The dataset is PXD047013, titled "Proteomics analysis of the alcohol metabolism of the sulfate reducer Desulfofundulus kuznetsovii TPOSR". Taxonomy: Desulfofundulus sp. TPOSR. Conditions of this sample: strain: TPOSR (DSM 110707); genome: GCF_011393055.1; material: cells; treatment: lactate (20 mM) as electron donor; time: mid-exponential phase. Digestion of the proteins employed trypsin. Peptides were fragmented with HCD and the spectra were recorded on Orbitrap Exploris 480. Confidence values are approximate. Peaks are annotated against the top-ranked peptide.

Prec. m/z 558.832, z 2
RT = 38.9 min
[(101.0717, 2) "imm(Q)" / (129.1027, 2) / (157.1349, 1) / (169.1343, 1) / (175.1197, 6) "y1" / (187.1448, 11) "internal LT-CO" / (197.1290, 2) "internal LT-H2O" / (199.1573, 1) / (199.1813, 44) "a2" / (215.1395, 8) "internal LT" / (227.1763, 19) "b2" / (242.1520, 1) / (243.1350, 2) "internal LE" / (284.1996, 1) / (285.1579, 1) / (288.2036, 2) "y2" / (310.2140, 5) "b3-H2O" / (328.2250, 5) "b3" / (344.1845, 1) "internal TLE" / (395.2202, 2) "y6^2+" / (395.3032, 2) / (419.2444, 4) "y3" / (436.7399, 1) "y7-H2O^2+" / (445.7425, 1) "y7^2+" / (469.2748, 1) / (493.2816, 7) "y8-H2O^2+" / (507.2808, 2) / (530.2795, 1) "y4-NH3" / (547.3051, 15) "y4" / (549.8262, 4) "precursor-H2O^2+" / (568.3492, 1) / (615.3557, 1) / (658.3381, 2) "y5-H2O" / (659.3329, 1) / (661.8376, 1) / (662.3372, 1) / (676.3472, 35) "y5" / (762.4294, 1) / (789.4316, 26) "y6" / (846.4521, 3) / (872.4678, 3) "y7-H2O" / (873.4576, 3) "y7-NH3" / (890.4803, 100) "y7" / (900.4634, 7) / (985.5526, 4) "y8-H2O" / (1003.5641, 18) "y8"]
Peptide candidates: {"ILTLEQMLR": "very likely"}
Modified residues: none; Calculated monoisotopic mass: 1115.6373 Da; Matched intensity: 91%; Cleavages seen: 8 of 8; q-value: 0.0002; Observed mass: 1115.649 Da; Residues whose order the peaks leave open: none